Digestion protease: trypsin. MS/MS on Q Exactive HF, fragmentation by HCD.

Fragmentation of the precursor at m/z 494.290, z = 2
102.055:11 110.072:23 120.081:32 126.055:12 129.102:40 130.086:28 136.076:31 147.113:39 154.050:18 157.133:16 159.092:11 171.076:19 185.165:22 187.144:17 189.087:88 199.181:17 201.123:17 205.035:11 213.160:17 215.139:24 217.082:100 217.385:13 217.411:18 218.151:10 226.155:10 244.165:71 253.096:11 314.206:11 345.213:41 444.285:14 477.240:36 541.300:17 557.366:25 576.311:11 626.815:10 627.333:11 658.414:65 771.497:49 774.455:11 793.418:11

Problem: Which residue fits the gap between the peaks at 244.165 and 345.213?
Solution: The peaks are 101.048 apart, matching threonine (T) with residue mass 101.048.

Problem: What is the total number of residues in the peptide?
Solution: The peptide is 9 residues long.

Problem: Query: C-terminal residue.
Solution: Lysine (K).

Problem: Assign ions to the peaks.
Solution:
102.055  imm(E)
129.102  y1-H2O+
130.086  y1-NH3+
147.113  y1+
185.165  int(LV-CO)
187.144  int(IT-CO)
189.087  a2+
201.123  int(VT)
213.160  int(LV)
215.139  int(IT)
217.082  b2+
226.155  y2-H2O+
244.165  y2+
314.206  int(TLV)
345.213  y3+
444.285  y4+
557.366  y5+
658.414  y6+
771.497  y7+

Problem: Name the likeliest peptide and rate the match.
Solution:
- SEITLVTPK (firm)